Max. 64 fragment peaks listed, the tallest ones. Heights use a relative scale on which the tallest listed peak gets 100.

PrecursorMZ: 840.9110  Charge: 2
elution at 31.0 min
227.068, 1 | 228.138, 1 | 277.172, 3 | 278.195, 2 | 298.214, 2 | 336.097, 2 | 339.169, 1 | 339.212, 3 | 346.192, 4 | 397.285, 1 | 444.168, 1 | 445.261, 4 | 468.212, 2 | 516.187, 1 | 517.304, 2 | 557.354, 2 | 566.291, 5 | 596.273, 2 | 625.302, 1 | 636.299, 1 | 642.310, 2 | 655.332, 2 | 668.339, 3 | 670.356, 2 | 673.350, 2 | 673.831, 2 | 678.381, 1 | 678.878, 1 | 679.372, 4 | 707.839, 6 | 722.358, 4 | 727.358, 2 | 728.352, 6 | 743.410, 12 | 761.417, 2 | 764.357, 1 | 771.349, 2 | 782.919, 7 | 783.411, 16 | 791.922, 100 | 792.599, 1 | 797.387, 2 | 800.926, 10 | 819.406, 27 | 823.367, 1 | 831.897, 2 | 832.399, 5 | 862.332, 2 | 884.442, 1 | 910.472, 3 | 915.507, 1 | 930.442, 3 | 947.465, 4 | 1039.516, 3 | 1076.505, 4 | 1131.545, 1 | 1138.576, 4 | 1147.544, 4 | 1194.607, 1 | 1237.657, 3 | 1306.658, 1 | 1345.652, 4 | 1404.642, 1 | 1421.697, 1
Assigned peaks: y6 = 668.339 | y7 +E = 797.387 | y8 +I = 910.472 | y9 +E = 1039.516 | y10 +V = 1138.576 | y11 +V = 1237.657 | y12 +S[Phospho] = 1404.642 | b2 +R[Label:13C(6)]N = 277.172 | b3 +S[Phospho] = 444.168 | b5 +VV = 642.310 | b6 +E = 771.349 | b7 +I = 884.442 | y12-H3PO4 = 1306.658 | b3-H3PO4 = 346.192 | b4-H3PO4 = 445.261 | b8-H3PO4 = 915.507 | parent-H3PO4++ = 791.922 | parent-H2O++ = 831.897 | parent-NH3++ = 832.399
Proposed peptide: R[Label:13C(6)]NS[Phospho]VVEIESSQGQR[Label:13C(6)] [confident]
Mods: a heavy SILAC label on R1, phosphorylation on S3 and a heavy SILAC label on R14
Precursor error: +2.6 ppm
Intensity explained: 48%
Backbone bonds with an ion: 7 of 13
From protein: Zinc finger protein 337 (ZNF337, Q9Y3M9)
Observed mass: 1679.807 Da
Order not shown by the fragments: R1-N2, S9-R14

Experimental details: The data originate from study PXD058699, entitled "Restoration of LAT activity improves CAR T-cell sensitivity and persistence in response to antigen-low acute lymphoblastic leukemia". Source organism: Homo sapiens. The sample: strain: Jurkat (CD22BBz CAR clone) co-incubated with NALM6; material: cells; time: 15 min co-incubation; extract: phosphopeptides (TiO2 and Fe-NTA enrichment); fraction: high pH fraction 6. Digestion protease: trypsin. Peptides were fragmented with HCD and the spectra were recorded on Q Exactive HF-X.